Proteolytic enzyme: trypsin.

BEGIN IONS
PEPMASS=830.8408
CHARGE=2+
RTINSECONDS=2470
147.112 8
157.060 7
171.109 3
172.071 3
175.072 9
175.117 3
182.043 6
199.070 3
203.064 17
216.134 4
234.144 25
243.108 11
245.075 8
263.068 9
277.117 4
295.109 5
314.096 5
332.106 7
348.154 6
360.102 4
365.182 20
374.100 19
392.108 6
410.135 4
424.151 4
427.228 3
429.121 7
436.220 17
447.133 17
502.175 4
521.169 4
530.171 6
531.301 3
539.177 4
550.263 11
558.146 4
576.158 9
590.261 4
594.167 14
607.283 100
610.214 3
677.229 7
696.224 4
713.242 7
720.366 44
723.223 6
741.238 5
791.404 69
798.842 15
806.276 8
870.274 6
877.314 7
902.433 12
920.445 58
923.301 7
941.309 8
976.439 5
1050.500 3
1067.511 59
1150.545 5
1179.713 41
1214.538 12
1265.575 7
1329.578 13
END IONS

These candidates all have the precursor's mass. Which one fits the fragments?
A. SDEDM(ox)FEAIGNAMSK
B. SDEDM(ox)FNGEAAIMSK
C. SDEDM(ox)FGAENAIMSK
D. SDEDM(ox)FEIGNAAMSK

Option A. b and y ions that find a matching peak: 19 for A, 12 for B, 12 for C and 15 for D.

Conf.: 99%
Peak identities: 147.112 [y(1)]; 172.071 [int(GN)]; 175.072 [a(2)]; 203.064 [b(2)]; 216.134 [y(2)-18]; 234.144 [y(2)]; 243.108 [int(GNA)]; 245.075 [int(DE)]; 263.068 [int(DM(ox))]; 277.117 [int(FE)]; 295.109 [int(M(ox)F)]; 314.096 [b(3)-18]; 332.106 [b(3)]; 348.154 [y(3)-17]; 360.102 [int(DED)]; 365.182 [y(3)]; 374.100 [int(EDM(ox)-18)]; 392.108 [int(EDM(ox))]; 410.135 [int(DM(ox)F)]; 424.151 [int(M(ox)FE)]; 429.121 [b(4)-18]; 436.220 [y(4)]; 447.133 [b(4)]; 530.171 [b(5)-64]; 539.177 [int(EDM(ox)F)]; 550.263 [y(5)]; 576.158 [b(5)-18]; 590.261 [y(6)-17]; 594.167 [b(5)]; 607.283 [y(6)]; 713.242 [a(6)]; 720.366 [y(7)]; 723.223 [b(6)-18]; 741.238 [b(6)]; 791.404 [y(8)]; 798.842 [precursor-64^2]; 806.276 [b(7)-64]; 870.274 [b(7)]; 877.314 [b(8)-64]; 902.433 [y(9)-18]; 920.445 [y(9)]; 923.301 [b(8)-18]; 941.309 [b(8)]; 1067.511 [y(10)]; 1150.545 [y(11)-64]; 1214.538 [y(11)]; 1265.575 [y(12)-64]; 1329.578 [y(12)]